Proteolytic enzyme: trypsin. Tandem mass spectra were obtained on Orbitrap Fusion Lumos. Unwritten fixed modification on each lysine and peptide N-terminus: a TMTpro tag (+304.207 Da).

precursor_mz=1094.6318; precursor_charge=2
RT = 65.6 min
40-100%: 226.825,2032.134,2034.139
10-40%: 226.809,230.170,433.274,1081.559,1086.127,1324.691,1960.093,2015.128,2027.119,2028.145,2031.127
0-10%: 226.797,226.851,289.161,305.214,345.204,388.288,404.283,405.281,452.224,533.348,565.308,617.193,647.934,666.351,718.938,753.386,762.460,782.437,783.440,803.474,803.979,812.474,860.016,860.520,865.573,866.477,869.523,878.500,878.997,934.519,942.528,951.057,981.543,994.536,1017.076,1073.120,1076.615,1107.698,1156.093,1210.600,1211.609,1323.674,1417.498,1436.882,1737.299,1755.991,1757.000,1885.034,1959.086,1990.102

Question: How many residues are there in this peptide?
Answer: 14 residues.

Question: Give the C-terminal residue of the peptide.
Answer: Arginine, i.e. R.

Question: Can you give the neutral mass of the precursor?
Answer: The expression (m/z − 1.00728) × 2 evaluates to 2187.249 Da.

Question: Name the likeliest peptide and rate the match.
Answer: QKLESQISTLYGGR
Estimated probability: 99%
Close rivals: n/a

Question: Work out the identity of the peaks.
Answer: 289.161 [y3], 452.224 [y4], 565.308 [y5], 666.351 [y6], 753.386 [y7], 866.477 [y8], 994.536 [y9], 1081.559 [y10], 1210.600 [y11], 1323.674 [y12], 1755.991 [y13], 878.500 [y13^2], 433.274 [b1], 865.573 [b2], 1107.698 [b4], 812.474 [b9^2], 803.474 [b9-H2O^2], 860.016 [b10-H2O^2], 405.281 [a1], 1086.127 [p-NH3^2], 305.214 [whole tag], 860.520 [b10-H2O^2 iso1], 1211.609 [y11 iso1], 1757.000 [y13 iso1]

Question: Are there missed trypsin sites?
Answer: It contains 1, located after K2.

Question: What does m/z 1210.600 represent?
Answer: Identity of m/z 1210.600: y11 - the last 11 residues (ESQISTLYGGR), charge 1+.